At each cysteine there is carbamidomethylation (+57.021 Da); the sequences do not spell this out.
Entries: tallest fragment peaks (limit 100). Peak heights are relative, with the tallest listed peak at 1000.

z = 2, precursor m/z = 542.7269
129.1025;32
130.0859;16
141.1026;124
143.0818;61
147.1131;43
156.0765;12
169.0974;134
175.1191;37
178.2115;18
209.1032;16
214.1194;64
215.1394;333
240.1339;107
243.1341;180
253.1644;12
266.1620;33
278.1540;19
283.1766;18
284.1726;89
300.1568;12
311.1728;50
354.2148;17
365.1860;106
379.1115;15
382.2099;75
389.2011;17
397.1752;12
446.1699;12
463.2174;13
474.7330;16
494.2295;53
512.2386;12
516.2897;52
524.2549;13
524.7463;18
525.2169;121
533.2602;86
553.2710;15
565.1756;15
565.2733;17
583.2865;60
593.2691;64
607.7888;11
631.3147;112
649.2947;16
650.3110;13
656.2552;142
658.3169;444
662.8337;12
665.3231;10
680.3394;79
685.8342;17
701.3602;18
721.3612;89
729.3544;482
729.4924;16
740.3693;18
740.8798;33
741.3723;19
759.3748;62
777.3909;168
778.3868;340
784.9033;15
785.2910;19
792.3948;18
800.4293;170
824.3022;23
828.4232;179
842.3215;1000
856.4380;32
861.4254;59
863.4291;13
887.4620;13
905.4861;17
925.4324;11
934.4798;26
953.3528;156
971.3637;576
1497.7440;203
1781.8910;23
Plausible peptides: {"IEGEMCSMK": "99%"}
Mods: only the fixed ones | Chemical formula: C42H73N11O16S3 | Precursor error: -0.6 ppm | Intensity explained: 40% | Cleavages seen: 8 of 8 | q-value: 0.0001 | From protein: EKC/KEOPS complex subunit TPRKB-like (LOC113508099, A0A7E5X2H7) | Position in protein: 131-139 | Neutral mass: 1083.439 Da | Residues whose order the peaks leave open: none
Fragment annotation: 129.10: y1-H2O; 130.09: y1-NH3; 147.11: y1; 215.14: a2; 243.13: b2; 278.15: y2; 300.16: b3; 365.19: y3; 379.11: int(MCS); 525.22: y4; 656.26: y5; 842.32: y7; 953.35: y8-H2O; 971.36: y8

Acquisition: Species listed for the study: Spodoptera frugiperda and Trichoplusia ni. Conditions of this sample: strain: High Five; material: cells; extract: tryptic peptides, high pH reversed-phase prefractionated; method: MaxQuant Andromeda peak list, HCD FTMS. Enzyme used for proteolysis: trypsin. These are deconvoluted peaks, so an ion of higher charge, the precursor included, can appear at its 1+ m/z.